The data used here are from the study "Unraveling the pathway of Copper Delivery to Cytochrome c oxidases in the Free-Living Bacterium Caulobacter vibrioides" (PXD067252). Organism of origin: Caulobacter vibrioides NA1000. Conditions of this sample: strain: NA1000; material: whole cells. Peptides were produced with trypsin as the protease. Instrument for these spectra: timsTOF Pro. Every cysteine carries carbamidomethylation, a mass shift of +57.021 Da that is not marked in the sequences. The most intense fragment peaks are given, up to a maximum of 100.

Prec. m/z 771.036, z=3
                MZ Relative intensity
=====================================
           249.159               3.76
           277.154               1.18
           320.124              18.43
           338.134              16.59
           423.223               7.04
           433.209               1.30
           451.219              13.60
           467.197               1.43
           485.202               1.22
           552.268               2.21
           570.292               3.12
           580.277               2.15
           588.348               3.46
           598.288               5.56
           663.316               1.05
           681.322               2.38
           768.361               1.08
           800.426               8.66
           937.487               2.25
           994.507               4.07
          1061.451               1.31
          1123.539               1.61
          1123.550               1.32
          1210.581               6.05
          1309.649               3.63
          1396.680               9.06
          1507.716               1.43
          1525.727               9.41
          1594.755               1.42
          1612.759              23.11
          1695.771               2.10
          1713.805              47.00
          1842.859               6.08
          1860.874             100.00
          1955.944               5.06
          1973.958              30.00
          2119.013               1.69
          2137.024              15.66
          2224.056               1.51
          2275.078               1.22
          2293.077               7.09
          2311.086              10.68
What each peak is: y5 (588.348), y7 (800.426), y8 (937.487), y9 (994.507), y10 (1123.550), y11 (1210.581), y12 (1309.649), y13 (1396.680), y14 (1525.727), y15 (1612.759), y16 (1713.805), y17 (1860.874), y18 (1973.958), y19 (2137.024), y20 (2224.056), b3 (338.134), b4 (451.219), b5 (598.288), y14-H2O (1507.716), y15-H2O (1594.755), y17-H2O (1842.859), y18-H2O (1955.944), y19-H2O (2119.013), b3-H2O (320.124), b4-H2O (433.209), b5-H2O (580.277), b6-H2O (681.322), b7-H2O (768.361), a4 (423.223), a5 (570.292), precursor (2311.086), int YI-CO (249.159), int YI (277.154)
Likeliest peptide: SSYIFTSESVSEGHPDKVADR
Posterior probability: 99%
Molecular formula: C99H151N27O37; Monoisotopic mass: 2310.0764 Da; Explained intensity: 95%; Bond coverage: 15 of 20; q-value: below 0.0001; Source protein: Methionine adenosyltransferase (metK, A0A0H3C5U2); Observed mass: 2310.086 Da